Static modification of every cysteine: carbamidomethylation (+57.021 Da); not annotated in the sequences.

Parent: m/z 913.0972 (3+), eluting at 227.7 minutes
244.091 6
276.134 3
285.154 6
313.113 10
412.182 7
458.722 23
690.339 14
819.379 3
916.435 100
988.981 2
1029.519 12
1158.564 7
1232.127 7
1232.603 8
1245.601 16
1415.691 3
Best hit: NESVMLNGWYQGLSELPEGTELDR [90%]
Modifications: none | Chemical formula: C118H181N31O42S | Explained intensity: 91% | Species: Pseudomonas putida | Measured neutral mass: 2736.270 Da | Residues the ladder does not order: N1-E2, S3-Q11, G12-L13, G19-R24
Peak annotations: y6 at 690.339, y7 at 819.379, y8 at 916.435, y8^2+ at 458.722, y9 at 1029.519, y10 at 1158.564, y11 at 1245.601, y13 at 1415.691, b2 at 244.091, b3-H2O at 313.113, b4-H2O at 412.182, int. LNG at 285.154

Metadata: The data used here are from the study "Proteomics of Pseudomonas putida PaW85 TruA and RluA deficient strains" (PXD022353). Sampled organism(s): Pseudomonas putida KT2440. Digestion was done with trypsin. Note that the instrument was LTQ Orbitrap XL.